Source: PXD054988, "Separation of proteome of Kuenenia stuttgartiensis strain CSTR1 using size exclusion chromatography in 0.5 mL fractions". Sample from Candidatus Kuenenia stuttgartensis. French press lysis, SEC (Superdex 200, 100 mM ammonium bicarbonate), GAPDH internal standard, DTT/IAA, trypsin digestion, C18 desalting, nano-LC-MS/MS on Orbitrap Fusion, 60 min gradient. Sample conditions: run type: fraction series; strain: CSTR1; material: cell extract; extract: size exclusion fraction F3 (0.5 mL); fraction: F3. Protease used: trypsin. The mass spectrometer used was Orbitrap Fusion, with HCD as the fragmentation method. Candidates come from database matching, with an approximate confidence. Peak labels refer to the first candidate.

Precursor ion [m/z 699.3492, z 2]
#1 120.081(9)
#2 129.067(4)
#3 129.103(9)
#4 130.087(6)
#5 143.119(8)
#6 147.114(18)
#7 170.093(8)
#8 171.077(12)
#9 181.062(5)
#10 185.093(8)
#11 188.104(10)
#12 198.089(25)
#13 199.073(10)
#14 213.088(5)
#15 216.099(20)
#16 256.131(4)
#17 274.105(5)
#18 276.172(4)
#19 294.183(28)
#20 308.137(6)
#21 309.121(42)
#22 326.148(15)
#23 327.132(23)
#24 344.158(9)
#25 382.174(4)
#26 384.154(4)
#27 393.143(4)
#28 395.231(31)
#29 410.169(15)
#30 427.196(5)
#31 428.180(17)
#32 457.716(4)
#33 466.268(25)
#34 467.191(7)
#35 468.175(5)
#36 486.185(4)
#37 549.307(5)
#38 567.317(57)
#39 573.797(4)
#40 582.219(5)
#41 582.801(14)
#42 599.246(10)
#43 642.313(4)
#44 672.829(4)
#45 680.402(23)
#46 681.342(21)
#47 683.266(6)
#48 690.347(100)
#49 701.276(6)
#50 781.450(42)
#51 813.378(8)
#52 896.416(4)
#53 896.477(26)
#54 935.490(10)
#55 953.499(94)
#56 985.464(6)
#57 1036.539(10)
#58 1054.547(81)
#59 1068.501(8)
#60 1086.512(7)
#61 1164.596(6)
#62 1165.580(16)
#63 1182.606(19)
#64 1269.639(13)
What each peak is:
120.081 → immonium F
129.103 → y1-H2O
130.087 → y1-NH3
147.114 → y1
188.104 → a2
198.089 → b2-H2O
199.073 → b2-NH3
216.099 → b2
274.105 → int. TGD
276.172 → y2-H2O
294.183 → y2
326.148 → b3-H2O
327.132 → b3-NH3
344.158 → b3
395.231 → y3
427.196 → b4-H2O
428.180 → b4-NH3
466.268 → y4
549.307 → y5-H2O
567.317 → y5
582.801 → y11-H2O²⁺
599.246 → b6-H2O
680.402 → y6
690.347 → precursor-H2O²⁺
701.276 → b7-NH3
781.450 → y7
813.378 → b8-H2O
896.477 → y8
935.490 → y9-H2O
953.499 → y9
985.464 → b10-H2O
1036.539 → y10-H2O
1054.547 → y10
1086.512 → b11-H2O
1164.596 → y11-H2O
1165.580 → y11-NH3
1182.606 → y11
1269.639 → y12
Potential peptides:
- QSQTGDTITATFK - 0.99
Mods: none | Chemical formula: C59H96N16O23 | Matched intensity: 80% | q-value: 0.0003 | Protein match: S-layer protein (KsCSTR_09970, A0A6G7GLF5) | Residues: 1218-1230 | Order not fixed by the main ion series: none